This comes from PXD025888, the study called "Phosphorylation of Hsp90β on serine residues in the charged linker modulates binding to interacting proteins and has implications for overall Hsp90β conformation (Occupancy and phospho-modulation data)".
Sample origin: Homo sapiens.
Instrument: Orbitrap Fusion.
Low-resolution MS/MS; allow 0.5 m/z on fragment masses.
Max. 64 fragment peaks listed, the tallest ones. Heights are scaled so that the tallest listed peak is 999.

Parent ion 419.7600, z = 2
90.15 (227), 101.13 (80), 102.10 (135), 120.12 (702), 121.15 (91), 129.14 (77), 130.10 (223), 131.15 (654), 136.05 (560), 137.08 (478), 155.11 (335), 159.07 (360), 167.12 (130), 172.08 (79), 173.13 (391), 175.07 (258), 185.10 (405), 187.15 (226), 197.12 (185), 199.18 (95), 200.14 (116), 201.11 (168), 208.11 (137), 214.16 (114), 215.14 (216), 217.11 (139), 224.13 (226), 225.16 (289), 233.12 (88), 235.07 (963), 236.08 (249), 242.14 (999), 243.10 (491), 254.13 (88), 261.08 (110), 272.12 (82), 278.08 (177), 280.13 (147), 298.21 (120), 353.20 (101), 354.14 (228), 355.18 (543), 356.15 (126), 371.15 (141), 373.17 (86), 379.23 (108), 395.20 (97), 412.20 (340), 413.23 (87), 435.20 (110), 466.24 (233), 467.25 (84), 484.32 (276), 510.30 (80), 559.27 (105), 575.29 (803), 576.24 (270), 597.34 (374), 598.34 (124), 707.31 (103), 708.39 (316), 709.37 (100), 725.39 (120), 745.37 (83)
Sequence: LQLELSK(+8.01) (prob. 0.99)
Modifications: a heavy SILAC label on K7
Elemental formula: C31[13C]6H67N7[15N]2O12
Monoisotopic mass: 837.5051 Da
Mass error: +0.4 ppm
Bonds covered: 3 of 6
Explained peaks:
90.15 227 n/a
101.13 80 n/a
102.10 135 n/a
120.12 702 n/a
121.15 91 n/a
129.14 77 n/a
130.10 223 n/a
131.15 654 n/a
136.05 560 n/a
137.08 478 n/a
155.11 335 y1
159.07 360 n/a
167.12 130 n/a
172.08 79 n/a
173.13 391 n/a
175.07 258 n/a
185.10 405 n/a
187.15 226 n/a
197.12 185 n/a
199.18 95 n/a
200.14 116 n/a
201.11 168 n/a
208.11 137 n/a
214.16 114 a2
215.14 216 n/a
217.11 139 n/a
224.13 226 b2-H2O or y2-H2O
225.16 289 y2-NH3 or b2-NH3
233.12 88 n/a
235.07 963 n/a
236.08 249 n/a
242.14 999 y2 or b2
243.10 491 n/a
254.13 88 n/a
261.08 110 n/a
272.12 82 n/a
278.08 177 n/a
280.13 147 n/a
298.21 120 n/a
353.20 101 n/a
354.14 228 n/a
355.18 543 b3 or y3
356.15 126 n/a
371.15 141 n/a
373.17 86 n/a
379.23 108 n/a
395.20 97 n/a
412.20 340 n/a
413.23 87 n/a
435.20 110 n/a
466.24 233 b4-H2O or y4-H2O
467.25 84 n/a
484.32 276 y4 or b4
510.30 80 n/a
559.27 105 n/a
575.29 803 n/a
576.24 270 n/a
597.34 374 y5
598.34 124 y5 iso1
707.31 103 n/a
708.39 316 n/a
709.37 100 n/a
725.39 120 y6
745.37 83 n/a